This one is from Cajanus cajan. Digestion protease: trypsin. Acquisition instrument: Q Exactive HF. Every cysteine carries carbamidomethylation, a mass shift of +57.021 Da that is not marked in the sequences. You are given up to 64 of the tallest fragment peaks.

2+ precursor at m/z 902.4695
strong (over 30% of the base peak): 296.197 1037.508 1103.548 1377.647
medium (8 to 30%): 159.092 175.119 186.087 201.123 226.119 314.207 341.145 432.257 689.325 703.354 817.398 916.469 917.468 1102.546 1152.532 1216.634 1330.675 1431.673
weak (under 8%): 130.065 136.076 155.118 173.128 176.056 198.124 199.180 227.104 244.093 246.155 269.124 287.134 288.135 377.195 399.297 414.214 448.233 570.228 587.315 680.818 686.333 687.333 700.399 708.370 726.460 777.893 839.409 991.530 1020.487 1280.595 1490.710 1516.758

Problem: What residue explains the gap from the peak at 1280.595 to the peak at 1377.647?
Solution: The interval measures 97.052 and matches proline (P), residue mass 97.053.

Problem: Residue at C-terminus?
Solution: Arginine (R).

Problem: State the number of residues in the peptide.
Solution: 16 amino acid residues.

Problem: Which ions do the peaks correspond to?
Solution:
- a2, 173.128
- y1, 175.119
- int(PQ-CO), 198.124
- b2, 201.123
- int(PQ), 226.119
- int(QD), 244.093
- b3-H2O, 296.197
- b3, 314.207
- int(PQD), 341.145
- y4, 432.257
- y12-NH3^2+, 680.818
- y12^2+, 689.325
- y6, 708.370
- y7, 839.409
- y9-NH3, 1020.487
- y9, 1037.508
- y10, 1152.532
- y11, 1280.595
- y12, 1377.647

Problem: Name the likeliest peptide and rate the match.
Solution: LSIIPQDPTMFEGTVR
ID confidence: 0.99
Lower-ranked matches: nothing close

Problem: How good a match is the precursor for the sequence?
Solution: The calculated m/z comes out at 902.4691, for an error of +0.4 ppm.